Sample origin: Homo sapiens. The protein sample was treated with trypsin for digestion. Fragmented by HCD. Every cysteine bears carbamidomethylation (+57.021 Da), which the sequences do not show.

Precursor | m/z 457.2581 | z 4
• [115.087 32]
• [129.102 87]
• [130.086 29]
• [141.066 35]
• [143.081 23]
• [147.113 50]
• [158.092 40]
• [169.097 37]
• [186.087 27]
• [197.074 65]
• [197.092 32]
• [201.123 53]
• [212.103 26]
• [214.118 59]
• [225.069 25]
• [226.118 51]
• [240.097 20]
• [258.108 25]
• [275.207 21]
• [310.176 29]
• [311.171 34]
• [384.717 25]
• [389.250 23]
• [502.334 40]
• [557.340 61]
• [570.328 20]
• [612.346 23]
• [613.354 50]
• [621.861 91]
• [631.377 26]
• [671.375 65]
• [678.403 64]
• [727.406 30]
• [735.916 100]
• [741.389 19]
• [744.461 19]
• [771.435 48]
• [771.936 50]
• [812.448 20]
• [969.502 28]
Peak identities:
| m/z | ion |
|---|---|
| 115.09 | internal AA-CO |
| 129.10 | y(1)-H2O |
| 130.09 | y(1)-NH3 |
| 143.08 | internal AA |
| 147.11 | y(1) |
| 158.09 | internal NA-CO |
| 186.09 | internal NA |
| 197.09 | b(2)-NH3 |
| 214.12 | b(2) |
| 258.11 | internal AAD |
| 275.21 | y(2) |
| 389.25 | y(3) |
| 502.33 | y(4) |
| 557.34 | y(9)^2 |
| 621.86 | y(10)^2 |
| 631.38 | y(5) |
| 678.40 | y(11)^2 |
| 727.41 | y(12)-NH3^2 |
| 735.92 | y(12)^2 |
| 744.46 | y(6) |
| 771.44 | y(13)^2 |
| 771.94 | y(13)^2 iso1 |
Putative peptide: VNAADIENRVLELNKK
Confidence: 99%
Other possibilities: nothing close
Formula: C78H136N24O26; Protein: Tyrosine-protein phosphatase non-receptor type 6 (PTPN6, P29350); Position in protein: 218-233; Organism: Homo sapiens; Measured neutral mass: 1825.003 Da; Residues the ladder does not order: V1-N2, N8-V10